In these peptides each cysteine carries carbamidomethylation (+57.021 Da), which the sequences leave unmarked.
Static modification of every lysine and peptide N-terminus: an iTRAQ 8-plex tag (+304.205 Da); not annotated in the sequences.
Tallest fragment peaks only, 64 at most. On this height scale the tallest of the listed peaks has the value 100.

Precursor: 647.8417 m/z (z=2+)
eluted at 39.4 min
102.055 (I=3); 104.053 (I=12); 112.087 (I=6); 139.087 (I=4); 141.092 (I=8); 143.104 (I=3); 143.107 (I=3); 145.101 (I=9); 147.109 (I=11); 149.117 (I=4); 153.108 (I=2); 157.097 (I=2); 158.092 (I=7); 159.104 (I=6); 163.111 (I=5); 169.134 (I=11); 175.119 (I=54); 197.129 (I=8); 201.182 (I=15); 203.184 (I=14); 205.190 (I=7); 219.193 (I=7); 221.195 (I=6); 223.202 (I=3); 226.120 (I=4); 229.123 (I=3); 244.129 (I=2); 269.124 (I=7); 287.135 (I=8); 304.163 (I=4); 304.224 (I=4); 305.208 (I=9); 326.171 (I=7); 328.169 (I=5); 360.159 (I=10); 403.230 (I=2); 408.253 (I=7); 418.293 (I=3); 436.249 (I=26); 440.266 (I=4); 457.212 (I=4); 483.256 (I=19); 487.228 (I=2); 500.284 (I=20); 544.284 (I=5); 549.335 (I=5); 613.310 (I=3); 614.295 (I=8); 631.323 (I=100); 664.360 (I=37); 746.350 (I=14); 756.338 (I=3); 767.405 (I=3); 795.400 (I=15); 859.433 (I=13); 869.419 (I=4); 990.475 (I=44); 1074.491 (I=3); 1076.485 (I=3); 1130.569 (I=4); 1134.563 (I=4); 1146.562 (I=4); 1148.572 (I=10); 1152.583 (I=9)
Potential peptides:
1. MIDMPVER (99%)
Calculated mass: 1293.6728 Da | Explained intensity: 63% | Precursor neutral mass: 1293.669 Da | Order not fixed by the main ion series: none
Peaks accounted for:
102.055 (I=3) <E immonium>; 104.053 (I=12) <M immonium>; 112.087 (I=6) <R-NH3 immonium>; 139.087 (I=4) <unknown>; 141.092 (I=8) <unknown>; 143.104 (I=3) <unknown>; 143.107 (I=3) <unknown>; 145.101 (I=9) <unknown>; 147.109 (I=11) <unknown>; 149.117 (I=4) <unknown>; 153.108 (I=2) <unknown>; 157.097 (I=2) <unknown>; 158.092 (I=7) <y(1)-NH3>; 159.104 (I=6) <unknown>; 163.111 (I=5) <unknown>; 169.134 (I=11) <int. PV-CO>; 175.119 (I=54) <y(1)>; 197.129 (I=8) <int. PV>; 201.182 (I=15) <unknown>; 203.184 (I=14) <unknown>; 205.190 (I=7) <unknown>; 219.193 (I=7) <unknown>; 221.195 (I=6) <unknown>; 223.202 (I=3) <unknown>; 226.120 (I=4) <unknown>; 229.123 (I=3) <unknown>; 244.129 (I=2) <unknown>; 269.124 (I=7) <unknown>; 287.135 (I=8) <y(2)-NH3>; 304.163 (I=4) <y(2)>; 304.224 (I=4) <unknown>; 305.208 (I=9) <unknown>; 326.171 (I=7) <int. PVE>; 328.169 (I=5) <int. MPV>; 360.159 (I=10) <int. IDM>; 403.230 (I=2) <y(3)>; 408.253 (I=7) <a(1)>; 418.293 (I=3) <unknown>; 436.249 (I=26) <b(1)>; 440.266 (I=4) <unknown>; 457.212 (I=4) <int. IDMP>; 483.256 (I=19) <y(4)-NH3>; 487.228 (I=2) <unknown>; 500.284 (I=20) <y(4)>; 544.284 (I=5) <unknown>; 549.335 (I=5) <b(2)>; 613.310 (I=3) <y(5)-H2O>; 614.295 (I=8) <y(5)-NH3>; 631.323 (I=100) <y(5)>; 664.360 (I=37) <b(3)>; 746.350 (I=14) <y(6)>; 756.338 (I=3) <unknown>; 767.405 (I=3) <a(4)>; 795.400 (I=15) <b(4)>; 859.433 (I=13) <y(7)>; 869.419 (I=4) <unknown>; 990.475 (I=44) <unknown>; 1074.491 (I=3) <unknown>; 1076.485 (I=3) <unknown>; 1130.569 (I=4) <unknown>; 1134.563 (I=4) <unknown>; 1146.562 (I=4) <unknown>; 1148.572 (I=10) <unknown>; 1152.583 (I=9) <unknown>

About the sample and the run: Species sampled: Capra hircus. Recorded for this sample: strain: Anhui white goat; material: ovary; itraq mix: prepubertal and pubertal ovaries. The digestion used trypsin. The measurements were made on Q Exactive HF.